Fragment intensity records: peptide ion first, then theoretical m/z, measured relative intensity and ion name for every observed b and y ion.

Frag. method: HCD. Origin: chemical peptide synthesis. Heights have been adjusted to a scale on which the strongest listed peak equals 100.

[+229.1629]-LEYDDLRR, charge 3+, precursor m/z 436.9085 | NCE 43
166.114 ... 4.0 (y2++)
175.119 ... 60.0 (y1)
222.656 ... 100.0 (y3++)
280.169 ... 16.0 (y4++)
331.220 ... 1.0 (y2)
337.683 ... 1.0 (y5++)
343.254 ... 27.0 (b1)
419.214 ... 4.0 (y6++)
444.304 ... 14.0 (y3)
472.297 ... 28.0 (b2)
483.736 ... 2.0 (y7++)
635.360 ... 2.0 (b3)
750.387 ... 6.0 (b4)
865.414 ... 4.0 (b5)

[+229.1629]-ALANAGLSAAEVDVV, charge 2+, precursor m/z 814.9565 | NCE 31
217.155 ... 19.1 (y2)
414.291 ... 14.3 (b2)
485.328 ... 19.1 (b3)
599.371 ... 28.6 (b4)
670.409 ... 38.1 (b5)
727.430 ... 83.3 (b6)
840.514 ... 100.0 (b7)
927.546 ... 59.5 (b8)
998.583 ... 57.2 (b9)
1069.620 ... 38.1 (b10)
1198.663 ... 38.1 (b11)
1412.758 ... 23.8 (b13)

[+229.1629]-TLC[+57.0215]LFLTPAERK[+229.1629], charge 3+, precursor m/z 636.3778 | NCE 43
266.692 ... 29.0 (y2++)
331.218 ... 70.0 (b1)
376.276 ... 72.0 (y1)
415.258 ... 33.0 (y5++)
444.302 ... 51.0 (b2)
465.782 ... 9.0 (y6++)
522.324 ... 6.0 (y7++)
532.377 ... 7.0 (y2)
595.858 ... 12.0 (y8++)
604.333 ... 100.0 (b3)
652.400 ... 8.0 (y9++)
661.419 ... 3.0 (y3)
717.417 ... 84.0 (b4)
732.416 ... 15.0 (y10++)
766.429 ... 3.0 (b11++)
788.958 ... 8.0 (y11++)
829.509 ... 40.0 (y5)
864.485 ... 53.0 (b5)
930.557 ... 16.0 (y6)
977.569 ... 14.0 (b6)
1043.641 ... 15.0 (y7)
1078.617 ... 6.0 (b7)
1190.709 ... 14.0 (y8)
1303.794 ... 6.0 (y9)
1375.749 ... 2.0 (b10)
1463.824 ... 3.0 (y10)

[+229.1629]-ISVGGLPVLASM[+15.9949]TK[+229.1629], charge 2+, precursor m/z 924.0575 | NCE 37
343.254 ... 70.1 (b1)
376.276 ... 57.5 (y1)
430.286 ... 71.2 (b2)
477.323 ... 33.3 (y2)
529.355 ... 36.8 (b3)
546.320 ... 1.1 (y8++)
586.376 ... 26.4 (b4)
624.359 ... 4.6 (y3)
643.398 ... 86.2 (b5)
711.391 ... 10.3 (y4)
756.482 ... 100.0 (b6)
782.428 ... 8.0 (y5)
853.534 ... 5.7 (b7)
895.512 ... 5.7 (y6)
952.603 ... 21.8 (b8)
1065.687 ... 12.6 (b9)
1091.633 ... 14.9 (y8)
1136.724 ... 9.2 (b10)
1223.756 ... 4.6 (b11)
1261.739 ... 1.1 (y10)
1318.760 ... 3.4 (y11)
1504.861 ... 3.4 (y13)

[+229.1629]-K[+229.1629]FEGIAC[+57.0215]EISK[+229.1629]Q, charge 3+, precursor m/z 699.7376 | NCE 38
147.076 ... 14.0 (y1)
294.218 ... 13.0 (b1++)
367.752 ... 7.0 (b2++)
432.273 ... 52.0 (b3++)
460.784 ... 83.0 (b4++)
504.334 ... 36.0 (y2)
517.326 ... 72.0 (b5++)
552.845 ... 67.0 (b6++)
587.428 ... 12.0 (b1)
591.366 ... 100.0 (y3)
632.860 ... 48.0 (b7++)
697.381 ... 87.0 (b8++)
704.450 ... 50.0 (y4)
734.497 ... 4.0 (b2)
753.923 ... 17.0 (b9++)
797.439 ... 7.0 (b10++)
833.493 ... 22.0 (y5)
863.539 ... 9.0 (b3)
920.561 ... 17.0 (b4)
993.524 ... 25.0 (y6)
1033.645 ... 11.0 (b5)
1064.561 ... 22.0 (y7)
1104.682 ... 10.0 (b6)
1177.645 ... 2.0 (y8)
1234.666 ... 5.0 (y9)
1264.712 ... 2.0 (b7)
1393.755 ... 5.0 (b8)

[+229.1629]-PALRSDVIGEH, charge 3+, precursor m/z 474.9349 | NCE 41
156.077 ... 100.0 (y1)
285.119 ... 3.0 (y2)
334.226 ... 5.0 (b4++)
342.141 ... 11.0 (y3)
377.742 ... 1.0 (b5++)
398.260 ... 15.0 (b2)
435.256 ... 89.0 (b6++)
455.225 ... 4.0 (y4)
484.790 ... 14.0 (b7++)
511.344 ... 8.0 (b3)
541.332 ... 5.0 (b8++)
554.293 ... 2.0 (y5)
569.843 ... 12.0 (b9++)
634.364 ... 6.0 (b10++)
869.504 ... 4.0 (b6)
968.573 ... 2.0 (b7)
1138.678 ... 1.0 (b9)

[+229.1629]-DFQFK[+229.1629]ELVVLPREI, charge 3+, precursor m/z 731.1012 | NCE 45
132.102 ... 2.0 (y1)
345.197 ... 81.0 (b1)
417.246 ... 3.0 (y3)
492.266 ... 30.0 (b2)
514.298 ... 42.0 (y4)
562.829 ... 30.0 (b5++)
620.324 ... 43.0 (b3)
627.350 ... 100.0 (b6++)
683.892 ... 75.0 (b7++)
712.956 ... 3.0 (y10++)
726.451 ... 12.0 (y6)
733.426 ... 44.0 (b8++)
767.393 ... 19.0 (b4)
782.961 ... 8.0 (b9++)
825.519 ... 20.0 (y7)
924.053 ... 2.0 (y13++)
938.603 ... 15.0 (y8)
1067.646 ... 10.0 (y9)

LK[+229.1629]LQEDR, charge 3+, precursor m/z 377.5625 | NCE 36
175.119 ... 100.0 (y1)
290.146 ... 36.0 (y2)
419.188 ... 33.0 (y3)
471.349 ... 64.0 (b2)
509.298 ... 19.0 (y6++)
547.247 ... 35.0 (y4)
584.433 ... 2.0 (b3)
660.331 ... 23.0 (y5)

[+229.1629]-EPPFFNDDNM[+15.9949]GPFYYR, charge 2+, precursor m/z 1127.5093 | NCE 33
175.119 ... 9.0 (y1)
338.182 ... 5.0 (y2)
359.213 ... 100.0 (b1)
456.266 ... 13.0 (b2)
501.246 ... 4.0 (y3)
700.387 ... 5.0 (b4)
745.367 ... 4.0 (y5)
802.388 ... 8.0 (y6)
847.455 ... 3.0 (b5)
899.880 ... 2.0 (y14++)
948.406 ... 30.0 (y15++)
961.498 ... 2.0 (b6)
1063.467 ... 7.0 (y8)
1076.525 ... 6.0 (b7)
1178.494 ... 4.0 (y9)
1191.552 ... 7.0 (b8)
1305.595 ... 2.0 (b9)
1407.563 ... 1.0 (y11)
1895.806 ... 2.0 (y15)

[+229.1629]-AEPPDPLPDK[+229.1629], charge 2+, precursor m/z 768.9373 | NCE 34
301.207 ... 26.0 (b1)
376.276 ... 53.0 (y1)
399.750 ... 2.0 (y5++)
430.250 ... 100.0 (b2)
491.303 ... 2.0 (y2)
505.790 ... 2.0 (y7++)
527.303 ... 10.0 (b3)
554.316 ... 45.0 (y8++)
588.355 ... 53.0 (y3)
701.440 ... 3.0 (y4)
739.382 ... 52.0 (b5)
798.492 ... 56.0 (y5)
913.519 ... 3.0 (y6)
949.519 ... 5.0 (b7)
1010.572 ... 4.0 (y7)
1107.625 ... 18.0 (y8)
1161.599 ... 3.0 (b9)

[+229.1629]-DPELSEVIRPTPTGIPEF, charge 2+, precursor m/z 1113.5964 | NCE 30
345.197 ... 100.0 (b1)
392.182 ... 35.0 (y3)
571.292 ... 14.0 (b3)
684.377 ... 7.0 (b4)
760.388 ... 3.0 (y7)
861.467 ... 11.0 (b14++)
900.451 ... 5.0 (b6)
918.009 ... 51.0 (b15++)
966.536 ... 5.0 (b16++)
999.520 ... 6.0 (b7)
1031.057 ... 24.0 (b17++)
1114.589 ... 31.0 (y10)
1227.673 ... 3.0 (y11)
1268.705 ... 4.0 (b9)
1326.742 ... 5.0 (y12)
1455.784 ... 5.0 (y13)
1542.816 ... 4.0 (y14)
1655.900 ... 3.0 (y15)
1835.011 ... 4.0 (b15)
1881.996 ... 21.0 (y17)